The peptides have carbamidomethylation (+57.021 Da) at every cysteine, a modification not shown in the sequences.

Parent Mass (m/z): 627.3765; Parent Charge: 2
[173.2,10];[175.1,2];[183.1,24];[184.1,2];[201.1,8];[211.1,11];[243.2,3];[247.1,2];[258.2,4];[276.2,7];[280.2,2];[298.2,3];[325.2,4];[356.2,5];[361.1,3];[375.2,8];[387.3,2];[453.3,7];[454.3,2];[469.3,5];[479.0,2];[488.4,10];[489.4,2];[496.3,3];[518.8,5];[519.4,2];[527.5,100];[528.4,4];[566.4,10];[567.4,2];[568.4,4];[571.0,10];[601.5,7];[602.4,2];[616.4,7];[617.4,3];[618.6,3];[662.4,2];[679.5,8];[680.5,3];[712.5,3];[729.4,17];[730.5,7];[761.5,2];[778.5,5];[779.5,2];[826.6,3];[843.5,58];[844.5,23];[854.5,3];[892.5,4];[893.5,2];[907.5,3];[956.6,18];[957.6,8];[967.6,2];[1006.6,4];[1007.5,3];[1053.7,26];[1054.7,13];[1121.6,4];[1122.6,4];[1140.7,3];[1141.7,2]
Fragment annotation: 173.2 a2; 183.1 b2-H2O; 201.1 b2; 258.2 y2-H2O; 276.2 y2; 280.2 b3-H2O; 298.2 b3; 375.2 y3; 488.4 y4; 489.4 y4 isotope; 527.5 y9++; 571.0 y10++; 601.5 y5; 602.4 y5 isotope; 618.6 prec-H2O++; 712.5 y6-NH3; 729.4 y6; 730.5 y6 isotope; 826.6 y7-NH3; 843.5 y7; 844.5 y7 isotope; 956.6 y8; 957.6 y8 isotope; 1053.7 y9; 1054.7 y9 isotope; 1140.7 y10; 1141.7 y10 isotope
Candidate sequences: {"LSPINQILVEK": "99%"}
Calculated monoisotopic mass: 1252.7391 Da; Mass error: -0.5 ppm; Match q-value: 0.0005; Measured neutral mass: 1252.738 Da; Order taken from the database: E10-K11

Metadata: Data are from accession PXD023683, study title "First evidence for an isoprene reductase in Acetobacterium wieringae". An anaerobic enrichment culture dominated by Acetobacterium wieringae (with a minor Comamonas sp.) was grown on H2/bicarbonate with or without isoprene to find proteins involved in isoprene reduction to methylbutene. Label-free comparative metaproteomics of replicate cultures from both conditions was combined with metagenome-assembled genomes. Digestion protease: trypsin. Instrument: Orbitrap Fusion Lumos (fragmentation by HCD). MS2 resolution: low (0.5 m/z tolerance).